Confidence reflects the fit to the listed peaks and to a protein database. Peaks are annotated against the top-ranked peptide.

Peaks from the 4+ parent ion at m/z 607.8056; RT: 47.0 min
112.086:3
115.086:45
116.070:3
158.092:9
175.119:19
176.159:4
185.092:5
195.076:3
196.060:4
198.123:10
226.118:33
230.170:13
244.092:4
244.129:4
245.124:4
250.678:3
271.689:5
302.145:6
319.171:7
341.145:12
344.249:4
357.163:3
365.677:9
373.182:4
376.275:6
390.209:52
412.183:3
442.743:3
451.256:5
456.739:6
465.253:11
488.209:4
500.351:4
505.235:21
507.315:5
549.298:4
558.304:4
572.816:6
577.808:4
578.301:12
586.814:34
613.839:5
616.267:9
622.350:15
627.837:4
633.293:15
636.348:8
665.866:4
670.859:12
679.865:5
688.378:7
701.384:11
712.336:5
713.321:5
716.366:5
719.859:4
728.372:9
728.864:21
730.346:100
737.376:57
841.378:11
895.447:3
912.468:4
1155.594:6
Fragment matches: y1 175.119, y3 319.171, y4 390.209, y5 505.235, y6 633.293, y7 730.346, y7^2+ 365.677, b2^2+ 271.689, b5^2+ 465.253, b7^2+ 558.304, b8^2+ 586.814, b9^2+ 636.348, b10^2+ 679.865, b11^2+ 737.376, y1-NH3 158.092, y2-NH3 245.124, y3-NH3 302.145, y4-NH3 373.182, y5-NH3 488.209, y6-NH3 616.267, y7-H2O 712.336, y7-NH3 713.321, y7-NH3^2+ 357.163, y8-NH3 841.378, b5-NH3 912.468, b5-NH3^2+ 456.739, b7-H2O^2+ 549.298, b8-NH3 1155.594, b8-H2O^2+ 577.808, b8-NH3^2+ 578.301, b9-NH3^2+ 627.837, b10-H2O^2+ 670.859, b11-H2O^2+ 728.372, b11-NH3^2+ 728.864, int PQ-CO 198.123, int PQ 226.118, int QD 244.092, int VSG 244.129, int DPQ 341.145, int PQDA 412.183, imm R-NH3 112.086, intact tag 230.170
Call: (tmt)-RREEEVSGVSDPQPQDAGSR, probability 0.99
Mods: a TMT 6/10/11-plex tag on the N-terminus | Calculated monoisotopic mass: 2427.1941 Da | Mass error: -0.3 ppm | Backbone bonds with an ion: 13 of 19 | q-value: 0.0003 | Protein's organism: Homo sapiens | Precursor neutral mass: 2427.193 Da

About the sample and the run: The biological material was derived from Homo sapiens. Protein digestion was performed with trypsin. Instrument used: Q Exactive.